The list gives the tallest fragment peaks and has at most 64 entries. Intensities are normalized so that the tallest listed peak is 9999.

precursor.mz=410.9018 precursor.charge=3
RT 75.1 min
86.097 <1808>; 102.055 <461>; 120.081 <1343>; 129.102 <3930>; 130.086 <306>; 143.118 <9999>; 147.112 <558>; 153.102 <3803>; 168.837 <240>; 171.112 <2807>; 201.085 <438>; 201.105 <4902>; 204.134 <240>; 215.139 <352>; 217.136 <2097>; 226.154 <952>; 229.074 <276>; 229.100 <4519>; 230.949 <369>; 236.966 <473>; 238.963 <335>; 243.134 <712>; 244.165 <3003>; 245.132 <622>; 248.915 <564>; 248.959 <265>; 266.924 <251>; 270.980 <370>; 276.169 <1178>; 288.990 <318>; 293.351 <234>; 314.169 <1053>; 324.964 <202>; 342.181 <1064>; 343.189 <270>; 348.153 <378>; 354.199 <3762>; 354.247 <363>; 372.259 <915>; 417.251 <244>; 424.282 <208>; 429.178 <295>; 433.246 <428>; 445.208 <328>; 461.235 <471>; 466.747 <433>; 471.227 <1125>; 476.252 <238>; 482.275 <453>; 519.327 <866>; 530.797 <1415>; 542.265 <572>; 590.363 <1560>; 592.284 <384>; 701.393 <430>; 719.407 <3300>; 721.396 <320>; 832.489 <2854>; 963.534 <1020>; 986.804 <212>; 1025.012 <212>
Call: AVPMIEAFKPK (0.99)
PTMs: none; Formula: C58H95N13O14S; Mass error: -0.5 ppm; Share of listed intensity explained: 90%; Protein: 1-deoxy-D-xylulose 5-phosphate reductoisomerase (dxr, A0ABM5LWK5); Location: 42-52; Neutral mass: 1229.684 Da
Annotated peaks: 86.097 Imm-L/I, 102.055 Imm-E, 120.081 Imm-F, 129.102 y1-H2O, 130.086 y1-NH3, 143.118 a2, 147.112 y1, 153.102 b2-H2O, 171.112 b2, 201.085 int EA, 201.105 int PM-CO, 215.139 int IE-CO, 217.136 int MI-CO, 226.154 y2-H2O, 229.100 int PM, 243.134 int IE, 244.165 y2, 245.132 int MI, 276.169 int FK, 314.169 int IEA, 342.181 int PMI, 348.153 int EAF, 354.199 y9+++, 354.247 y3-H2O, 372.259 y3, 445.208 int MIEA, 461.235 int IEAF, 471.227 int PMIE, 476.252 int EAFK, 482.275 y8++, 519.327 y4, 530.797 y9++, 542.265 int PMIEA, 590.363 y5, 701.393 y6-H2O, 719.407 y6, 832.489 y7, 963.534 y8

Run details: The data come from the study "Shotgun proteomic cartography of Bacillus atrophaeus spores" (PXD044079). Sample organism: Bacillus atrophaeus ATCC 9372. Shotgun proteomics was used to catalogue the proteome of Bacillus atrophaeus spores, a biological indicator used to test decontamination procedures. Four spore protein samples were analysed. Proteins were subjected to digestion with trypsin. The instrument in this experiment was Q Exactive HF.